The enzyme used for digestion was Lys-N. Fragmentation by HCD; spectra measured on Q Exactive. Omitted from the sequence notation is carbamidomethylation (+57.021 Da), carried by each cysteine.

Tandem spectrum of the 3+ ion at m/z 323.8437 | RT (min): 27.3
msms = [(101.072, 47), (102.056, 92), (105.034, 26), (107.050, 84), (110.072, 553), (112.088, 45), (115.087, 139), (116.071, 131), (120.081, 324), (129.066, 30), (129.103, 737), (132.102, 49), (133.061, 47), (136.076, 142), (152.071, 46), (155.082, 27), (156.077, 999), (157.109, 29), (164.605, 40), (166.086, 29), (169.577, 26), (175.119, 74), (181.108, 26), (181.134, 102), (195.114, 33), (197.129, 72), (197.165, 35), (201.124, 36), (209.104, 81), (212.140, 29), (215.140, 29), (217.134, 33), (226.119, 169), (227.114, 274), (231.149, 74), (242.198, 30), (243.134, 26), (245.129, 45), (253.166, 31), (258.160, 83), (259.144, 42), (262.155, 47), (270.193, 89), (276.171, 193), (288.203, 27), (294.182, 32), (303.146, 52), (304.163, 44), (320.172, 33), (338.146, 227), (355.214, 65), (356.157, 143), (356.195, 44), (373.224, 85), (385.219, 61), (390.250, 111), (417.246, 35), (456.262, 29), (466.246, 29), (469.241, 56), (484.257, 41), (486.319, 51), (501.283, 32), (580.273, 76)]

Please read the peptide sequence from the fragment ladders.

Neutral precursor mass: 968.509 Da, from m/z 323.8437 at charge 3+.

Stepping through the y ions from the C-terminus, beginning from water plus a proton (19.018):
y1 156.077: +137.059 = H
y2 227.114: +71.037 = A
y3 356.157: +129.043 = E
y4 469.241: +113.084 = L/I
MH+ - last y ion: 500.28 = residues left unassigned

b series | from N-terminus | start H+ (1.007):
b2 276.171: +275.164 = perhaps F + K (order unknown)
b3 373.224: +97.053 = P
b4 501.283: +128.059 = Q

Result: <gap 275.164>PQLEAH, incomplete where a mass is shown. Mass does not tell L from I, so L stands for either.

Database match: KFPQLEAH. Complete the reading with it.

275.164 = KF (calculated 275.163)
The peptide's calculated mass is 968.508 Da.

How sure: 99%
Labelled peaks: 101.072 [Imm-Q] | 102.056 [Imm-E] | 110.072 [Imm-H] | 120.081 [Imm-F] | 156.077 [y1] | 169.577 [y3-H2O 2+] | 209.104 [y2-H2O] | 215.140 [internal LE-CO] | 217.134 [internal FP-CO] | 226.119 [y4-H2O 2+] | 227.114 [y2] | 243.134 [internal LE] | 245.129 [internal FP] | 258.160 [b2-H2O] | 259.144 [b2-NH3] | 276.171 [b2] | 338.146 [y3-H2O] | 355.214 [b3-H2O] | 356.157 [y3] | 356.195 [b3-NH3] | 373.224 [b3] | 469.241 [y4] | 484.257 [b4-NH3] | 501.283 [b4] | 580.273 [y5-NH3]